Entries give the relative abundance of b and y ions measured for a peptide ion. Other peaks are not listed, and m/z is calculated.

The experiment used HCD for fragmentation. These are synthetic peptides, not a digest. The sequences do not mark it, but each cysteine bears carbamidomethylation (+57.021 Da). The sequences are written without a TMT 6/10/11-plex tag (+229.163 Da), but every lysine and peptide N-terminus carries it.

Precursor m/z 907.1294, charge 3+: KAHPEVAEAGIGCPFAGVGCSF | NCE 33
166.086 → 0.05 y1,
253.118 → 0.16 y2,
398.266 → 0.10 b3²⁺,
413.149 → 0.09 y3,
470.170 → 0.04 y4,
511.313 → 0.17 b5²⁺,
560.848 → 0.21 b6²⁺,
569.239 → 0.03 y5,
587.428 → 0.05 b1,
596.366 → 0.20 b7²⁺,
626.260 → 0.08 y6,
658.465 → 0.05 b2,
660.887 → 0.38 b8²⁺,
696.406 → 0.35 b9²⁺,
697.297 → 0.05 y7,
724.917 → 1.00 b10²⁺,
781.459 → 0.34 b11²⁺,
795.524 → 0.22 b3,
809.969 → 0.34 b12²⁺,
889.985 → 0.35 b13²⁺,
941.419 → 0.07 y9,
1012.045 → 0.08 b15²⁺,
1021.620 → 0.02 b5,
1047.564 → 0.03 b16²⁺,
1076.075 → 0.05 b17²⁺,
1120.688 → 0.03 b6,
1125.609 → 0.02 b18²⁺,
1191.725 → 0.03 b7,
1320.768 → 0.03 b8,
1391.805 → 0.02 b9,
1448.826 → 0.02 b10,
1561.910 → 0.01 b11,
1618.932 → 0.01 b12

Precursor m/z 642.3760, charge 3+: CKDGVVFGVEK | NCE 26
376.276 → 0.18 y1,
404.742 → 0.06 y5²⁺,
431.746 → 1.00 b3²⁺,
460.257 → 0.06 b4²⁺,
505.318 → 0.21 y2,
509.791 → 0.38 b5²⁺,
559.326 → 0.82 b6²⁺,
604.387 → 0.13 y3,
632.860 → 0.52 b7²⁺,
661.408 → 0.44 y4,
710.905 → 0.20 b9²⁺,
768.464 → 0.07 y10²⁺,
775.426 → 0.12 b10²⁺,
808.477 → 0.40 y5,
907.545 → 0.11 y6,
1063.635 → 0.32 y8

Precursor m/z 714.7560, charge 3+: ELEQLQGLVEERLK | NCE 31
323.234 → 0.47 y3²⁺,
359.213 → 0.81 b1,
376.276 → 0.75 y1,
387.755 → 1.00 y4²⁺,
452.277 → 0.06 y5²⁺,
472.297 → 0.44 b2,
489.360 → 0.47 y2,
501.811 → 0.09 y6²⁺,
558.353 → 0.06 y7²⁺,
586.864 → 0.22 y8²⁺,
601.339 → 0.75 b3,
645.461 → 0.09 y3,
650.893 → 0.25 y9²⁺,
707.435 → 0.25 y10²⁺

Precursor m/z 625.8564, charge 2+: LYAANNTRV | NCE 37
118.086 → 0.04 y1,
274.187 → 0.08 y2,
343.254 → 1.00 b1,
375.235 → 0.12 y3,
489.278 → 0.12 y4,
506.318 → 0.51 b2,
567.317 → 0.39 b8²⁺,
577.355 → 0.76 b3,
603.321 → 0.13 y5,
648.392 → 0.61 b4,
674.358 → 0.23 y6,
745.395 → 0.43 y7,
762.435 → 0.51 b5,
876.478 → 0.26 b6,
908.458 → 0.97 y8,
977.525 → 0.16 b7

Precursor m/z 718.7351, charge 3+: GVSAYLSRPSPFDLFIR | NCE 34
175.119 → 0.29 y1,
287.192 → 0.04 b1,
288.203 → 0.03 y2,
386.260 → 0.04 b2,
435.271 → 0.02 y3,
473.292 → 0.01 b3,
532.309 → 0.38 b8²⁺,
544.329 → 0.14 b4,
546.298 → 0.03 y9²⁺,
548.355 → 0.62 y4,
624.348 → 0.06 y10²⁺,
663.382 → 0.03 y5,
667.864 → 0.01 y11²⁺,
707.393 → 0.25 b5,
746.411 → 0.03 b12²⁺,
803.925 → 1.00 b13²⁺,
805.938 → 0.02 y13²⁺,
810.451 → 0.02 y6,
820.477 → 0.07 b6,
841.457 → 0.02 y14²⁺,
860.467 → 0.24 b14²⁺,
884.973 → 0.06 y15²⁺,
907.509 → 0.12 b7,
934.001 → 0.27 b15²⁺,
934.507 → 0.25 y16²⁺,
990.543 → 0.11 b16²⁺,
994.536 → 0.02 y8,
1091.588 → 0.31 y9